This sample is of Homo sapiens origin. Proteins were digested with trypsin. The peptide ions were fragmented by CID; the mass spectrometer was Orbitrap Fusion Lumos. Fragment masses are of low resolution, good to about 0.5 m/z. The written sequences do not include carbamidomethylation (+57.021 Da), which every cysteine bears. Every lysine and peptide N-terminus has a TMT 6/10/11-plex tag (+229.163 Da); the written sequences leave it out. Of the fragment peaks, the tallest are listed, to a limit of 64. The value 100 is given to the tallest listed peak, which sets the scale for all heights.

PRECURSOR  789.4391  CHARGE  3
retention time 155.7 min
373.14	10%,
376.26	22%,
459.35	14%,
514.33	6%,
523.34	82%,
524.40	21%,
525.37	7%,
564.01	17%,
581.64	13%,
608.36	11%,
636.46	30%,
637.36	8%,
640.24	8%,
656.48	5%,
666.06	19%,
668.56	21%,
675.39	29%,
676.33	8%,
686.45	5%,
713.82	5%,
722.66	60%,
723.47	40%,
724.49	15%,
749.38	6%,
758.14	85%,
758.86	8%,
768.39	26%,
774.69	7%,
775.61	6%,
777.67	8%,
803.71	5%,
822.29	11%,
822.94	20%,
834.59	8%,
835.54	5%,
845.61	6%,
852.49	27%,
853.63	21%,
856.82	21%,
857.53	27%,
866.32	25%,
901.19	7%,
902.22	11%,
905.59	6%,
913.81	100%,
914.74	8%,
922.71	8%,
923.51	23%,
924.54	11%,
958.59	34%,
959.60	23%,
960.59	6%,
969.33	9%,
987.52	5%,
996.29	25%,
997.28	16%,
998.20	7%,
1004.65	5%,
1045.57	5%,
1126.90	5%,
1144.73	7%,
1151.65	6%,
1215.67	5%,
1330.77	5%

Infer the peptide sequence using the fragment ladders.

The precursor sits at m/z 789.4391 with charge 3+, so the neutral mass is 2365.295 Da.

y series, read from the C-terminus, beginning at water plus a proton (19.018):
y1 376.26: +357.24 = K(+229.16)
y2 523.34: +147.08 = possibly F, or M(+15.99)
y3 636.46: +113.12 = L/I
y4 723.47: +87.01 = S
y5 852.49: +129.02 = E
y6 923.51: +71.02 = A
y8 1151.65: +228.14 = tentatively D + L/I, or E + V, or M + P, or N + N, order unknown
Going from the last y ion to the whole peptide (MH+): 1214.65 = residues left unassigned

Reading the b ions from the N-terminus, with a proton (1.007) as the start:
b(n) 675.39: +674.38 = residues left unassigned
b(n) 845.61: +170.22 = tentatively A + V, or G + L/I, order unknown
b(n) 958.59: +112.98 = L/I
b(n) 1045.57: +86.98 = S
b(n) 1144.73: +99.16 = V
b(n) 1215.67: +70.94 = A
b(n) 1330.77: +115.10 = D

b 1330.77 plus y 923.51 differs from the neutral mass plus two protons by 113.03 = L/I

Together the steps give <gap 674.38><gap 170.22>LSVADLAESL<gap 147.08>K, with each open stretch written as its mass. Read L as L or I.

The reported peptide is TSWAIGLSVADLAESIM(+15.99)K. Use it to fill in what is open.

674.38: (+229.16)-TSWA, 674.359 by calculation
170.22: IG, 170.106 by calculation
147.08: M(+15.99), 147.035 by calculation
Whole peptide: calculated 2365.297 Da, measured 2365.295.

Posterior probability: 99%
Assignments: [(376.26, "y1"), (523.34, "y2"), (524.40, "y2 iso1"), (564.01, "b9-H2O++"), (608.36, "b10++"), (636.46, "y3"), (637.36, "y3 iso1"), (666.06, "b11++"), (675.39, "b4"), (676.33, "b4 iso1"), (722.66, "b12++"), (723.47, "y4"), (724.49, "y4 iso1"), (758.14, "b13++"), (822.94, "b14++"), (845.61, "b6"), (852.49, "y5"), (866.32, "b15++"), (905.59, "y6-H2O"), (913.81, "b16-H2O++"), (922.71, "b16++"), (923.51, "y6"), (924.54, "y6 iso1"), (958.59, "b7"), (959.60, "b7 iso1"), (996.29, "b17++"), (1045.57, "b8"), (1144.73, "b9"), (1151.65, "y8"), (1215.67, "b10"), (1330.77, "b11")]